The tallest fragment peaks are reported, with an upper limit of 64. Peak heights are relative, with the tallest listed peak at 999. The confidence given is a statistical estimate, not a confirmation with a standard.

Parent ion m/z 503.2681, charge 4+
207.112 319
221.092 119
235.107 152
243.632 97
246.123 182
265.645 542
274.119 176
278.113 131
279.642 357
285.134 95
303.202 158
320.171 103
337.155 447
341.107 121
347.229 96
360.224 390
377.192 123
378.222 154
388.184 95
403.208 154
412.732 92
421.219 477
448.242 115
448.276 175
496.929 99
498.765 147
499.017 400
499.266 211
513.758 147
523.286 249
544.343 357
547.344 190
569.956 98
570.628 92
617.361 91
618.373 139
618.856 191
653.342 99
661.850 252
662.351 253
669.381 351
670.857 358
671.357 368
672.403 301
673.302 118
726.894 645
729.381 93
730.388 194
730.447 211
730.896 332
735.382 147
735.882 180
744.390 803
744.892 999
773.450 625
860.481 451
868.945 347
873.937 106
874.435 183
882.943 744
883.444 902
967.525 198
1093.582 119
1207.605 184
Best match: RYTHDTIRPLSFYGGVK (0.99)
Mods: none
Formula: C92H140N26O25
Theoretical neutral mass: 2009.0483 Da
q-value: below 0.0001
Species: Flavobacterium johnsoniae
Neutral mass: 2009.043 Da
Order taken from the database: R1-Y2, I7-R8, P9-S11, V16-K17
Marked peaks: int. SF-CO at 207.112 | int. YG at 221.092 | int. SF at 235.107 | int. YGG at 278.113 | b4^2 at 279.642 | y3 at 303.202 | b2 at 320.171 | b5^2 at 337.155 | y4 at 360.224 | b3-H2O at 403.208 | b3 at 421.219 | prec-H2O^4 at 498.765 | prec-NH3^4 at 499.017 | prec-NH3^4 iso1 at 499.266 | b8-NH3^2 at 513.758 | y5 at 523.286 | b14^3 at 569.956 | y11^2 at 618.856 | b11-H2O^2 at 661.850 | b11-H2O^2 iso1 at 662.351 | y12^2 at 669.381 | b11^2 at 670.857 | b11^2 iso1 at 671.357 | b5 at 673.302 | y13^2 at 726.894 | b12-H2O^2 at 735.382 | b12-NH3^2 at 735.882 | b12^2 at 744.390 | b12^2 iso1 at 744.892 | b15-H2O^2 at 873.937 | b15-NH3^2 at 874.435 | b15^2 at 882.943 | b15^2 iso1 at 883.444 | y9 at 967.525

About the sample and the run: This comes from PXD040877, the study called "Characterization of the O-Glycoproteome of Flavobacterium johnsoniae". The biological material was derived from Flavobacterium johnsoniae UW101. Recorded for this sample: strain: UW101; extract: SDS-PAGE gel bands, trypsin digest. Protein digestion was performed with trypsin. The experiment used Orbitrap Fusion Lumos as its mass spectrometer.